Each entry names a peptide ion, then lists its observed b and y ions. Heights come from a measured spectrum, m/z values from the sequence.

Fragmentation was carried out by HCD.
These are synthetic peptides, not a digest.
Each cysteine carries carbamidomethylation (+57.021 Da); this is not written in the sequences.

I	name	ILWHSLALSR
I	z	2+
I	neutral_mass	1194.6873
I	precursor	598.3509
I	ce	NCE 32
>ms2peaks
(175.12,20) y1
(227.18,20) b2
(262.15,4) y2
(375.24,5) y3
(392.23,65) y7^2
(413.25,3) b3
(446.27,11) y4
(485.27,46) y8^2
(541.81,22) y9^2
(550.31,5) b4
(559.36,16) y5
(637.35,4) b5
(646.39,100) y6
(783.45,70) y7
(969.53,47) y8
(1082.61,4) y9
$$$$

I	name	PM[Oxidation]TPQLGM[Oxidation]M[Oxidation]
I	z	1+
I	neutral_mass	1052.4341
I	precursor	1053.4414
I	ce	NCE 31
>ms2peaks
(245.10,21) b2
(313.09,13) y2
(346.14,40) b3
(370.11,11) y3
(483.19,28) y4
(571.25,35) b5
(684.34,23) b6
(708.31,100) y6
(741.36,9) b7
(809.35,30) y7
$$$$

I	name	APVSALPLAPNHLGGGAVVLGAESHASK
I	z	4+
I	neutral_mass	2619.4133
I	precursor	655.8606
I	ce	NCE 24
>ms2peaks
(169.10,16) b2
(268.17,9) b3
(355.20,6) b4
(393.69,6) y8^2
(426.23,9) b5
(450.23,16) y9^2
(499.77,5) y10^2
(529.27,5) y5
(539.32,22) b6
(584.82,3) y12^2
(600.98,8) y19^3
(641.37,5) b13^2
(658.32,6) y6
(670.35,6) y15^2
(694.71,100) y22^3
(726.89,8) y16^2
(729.35,9) y7
(732.40,23) y23^3
(756.08,9) y24^3
(762.42,14) b17^2
(785.09,36) y25^3
(786.37,45) y8
(796.43,2) b26^3
(811.95,36) b18^2
(818.12,17) y26^3
(861.49,23) b19^2
(899.46,17) y9
(900.97,14) y19^2
(936.49,6) y20^2
(993.03,2) y21^2
(998.53,5) y10
(1041.56,20) y22^2
$$$$

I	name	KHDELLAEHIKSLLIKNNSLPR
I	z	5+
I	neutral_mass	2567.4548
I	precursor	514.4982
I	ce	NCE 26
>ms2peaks
(175.12,4) y1
(191.10,3) b3^2
(255.62,4) b4^2
(266.16,3) b2
(272.17,18) y2
(312.16,19) b5^2
(368.70,16) b6^2
(381.19,4) b3
(385.26,7) y3
(404.22,4) b7^2
(414.74,5) y7^2
(438.91,4) b11^3
(461.62,3) y12^3
(468.74,1) b8^2
(471.28,12) y8^2
(472.29,7) y4
(505.62,1) b13^3
(510.23,5) b4
(527.82,14) y9^2
(537.27,5) b9^2
(543.31,7) b14^3
(545.00,15) y14^3
(586.33,4) y5
(588.02,14) y15^3
(593.81,4) b10^2
(611.70,100) y16^3
(623.31,22) b5
(627.88,11) y11^2
(649.39,62) y17^3
(657.86,4) b11^2
(687.08,9) y18^3
(691.93,7) y12^2
(700.37,9) y6
(701.38,4) b12^2
(728.74,3) b19^3
(736.40,4) b6
(748.47,3) y13^2
(828.47,3) y7
(936.48,1) b8
$$$$

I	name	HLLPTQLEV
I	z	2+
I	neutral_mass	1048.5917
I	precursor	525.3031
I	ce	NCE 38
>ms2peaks
(118.09,23) y1
(231.15,2) b4^2
(247.13,4) y2
(251.15,63) b2
(281.67,6) b5^2
(345.70,1) b6^2
(364.23,100) b3
(461.29,3) b4
(562.33,18) b5
(690.39,68) b6
(803.48,10) b7
(932.52,3) b8
$$$$

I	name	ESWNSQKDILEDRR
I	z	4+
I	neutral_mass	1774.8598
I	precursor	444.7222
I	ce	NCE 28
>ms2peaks
(166.11,28) y2^2
(175.12,12) y1
(217.08,3) b2
(223.63,23) y3^2
(288.15,6) y4^2
(331.22,7) y2
(344.69,14) y5^2
(348.86,6) y8^3
(391.55,2) y9^3
(401.23,37) y6^2
(420.56,60) y10^3
(446.25,2) y3
(458.58,100) y11^3
(458.75,39) y7^2
(520.60,31) y12^3
(522.79,25) y8^2
(549.61,18) y13^3
(586.82,9) y9^2
(630.34,21) y10^2
(687.36,16) y11^2
(688.37,3) y5
$$$$

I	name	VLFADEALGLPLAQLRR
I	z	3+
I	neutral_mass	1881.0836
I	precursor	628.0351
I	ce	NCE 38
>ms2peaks
(175.12,33) y1
(213.16,58) b2
(360.23,6) b3
(427.27,31) y7^2
(444.30,1) y3
(483.81,5) y8^2
(512.32,29) y9^2
(568.87,28) y10^2
(572.36,1) y4
(604.39,45) y11^2
(643.40,4) y5
(668.91,79) y12^2
(726.42,54) y13^2
(761.94,67) y14^2
(835.47,100) y15^2
(853.54,32) y7
(892.01,11) y16^2
(966.62,2) y8
(1023.64,12) y9
(1136.73,3) y10
(1207.76,2) y11
$$$$

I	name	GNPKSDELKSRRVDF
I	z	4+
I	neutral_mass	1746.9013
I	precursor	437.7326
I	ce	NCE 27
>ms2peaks
(166.09,2) y1
(172.07,10) b2
(340.87,6) y8^3
(390.21,1) y6^2
(451.24,2) y11^3
(454.26,4) y7^2
(493.94,3) y12^3
(510.80,4) y8^2
(526.29,100) y13^3
(575.32,4) y9^2
(632.84,2) y10^2
(676.35,29) y11^2
(740.40,12) y12^2
$$$$

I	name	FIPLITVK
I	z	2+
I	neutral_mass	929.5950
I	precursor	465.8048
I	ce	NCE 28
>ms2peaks
(147.11,2) y1
(261.16,16) b2
(335.73,79) y6^2
(347.23,5) y3
(460.31,7) y4
(573.40,4) y5
(670.45,100) y6
$$$$

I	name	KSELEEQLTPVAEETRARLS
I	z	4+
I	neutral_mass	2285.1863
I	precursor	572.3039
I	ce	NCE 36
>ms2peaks
(106.05,5) y1
(216.13,1) b2
(345.18,1) b3
(352.21,5) y6^2
(358.68,1) b6^2
(410.23,12) y11^3
(416.74,1) y7^2
(422.71,2) b7^2
(443.91,1) y12^3
(458.26,3) b4
(479.25,1) b8^2
(516.78,12) y9^2
(529.77,5) b9^2
(566.31,10) y10^2
(587.30,5) b5
(614.84,100) y11^2
(665.36,18) y12^2
(716.35,5) b6
(721.90,8) y13^2
(844.40,9) b7
(957.49,4) b8
$$$$

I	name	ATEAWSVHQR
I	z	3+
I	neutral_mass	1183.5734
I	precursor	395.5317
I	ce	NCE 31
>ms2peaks
(173.09,20) b2
(175.12,13) y1
(220.62,11) y3^2
(270.16,4) y4^2
(302.13,6) b3
(303.18,16) y2
(313.67,10) y5^2
(406.71,16) y6^2
(440.24,42) y3
(442.23,13) y7^2
(506.75,3) y8^2
(539.30,26) y4
(626.34,100) y5
(812.42,29) y6
(883.45,13) y7
$$$$

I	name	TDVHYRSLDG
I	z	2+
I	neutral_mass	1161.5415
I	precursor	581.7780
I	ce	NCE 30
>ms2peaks
(191.07,7) y2
(217.08,32) b2
(304.15,1) y3
(316.15,5) b3
(386.69,13) b6^2
(424.21,100) y7^2
(430.21,11) b7^2
(453.21,19) b4
(473.74,89) y8^2
(486.75,17) b8^2
(531.25,16) y9^2
(544.26,37) b9^2
(547.28,19) y5
(616.27,4) b5
(710.35,72) y6
(772.37,9) b6
(847.41,46) y7
(859.41,3) b7
(946.47,11) y8
(972.49,2) b8
(1061.50,1) y9
$$$$

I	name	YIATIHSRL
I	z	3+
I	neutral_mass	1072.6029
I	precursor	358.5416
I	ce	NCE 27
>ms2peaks
(132.10,9) y1
(256.65,48) y4^2
(277.15,7) b2
(288.20,4) y2
(313.19,33) y5^2
(363.72,32) y6^2
(375.24,37) y3
(399.24,95) y7^2
(455.78,25) y8^2
(512.29,100) y4
(625.38,41) y5
(726.43,29) y6
(797.46,17) y7
$$$$

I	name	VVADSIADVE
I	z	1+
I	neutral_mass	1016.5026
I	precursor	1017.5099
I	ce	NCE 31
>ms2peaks
(199.14,87) b2
(247.13,20) y2
(270.18,29) b3
(385.21,100) b4
(472.24,87) b5
(585.32,72) b6
(656.36,24) b7
(771.39,78) b8
$$$$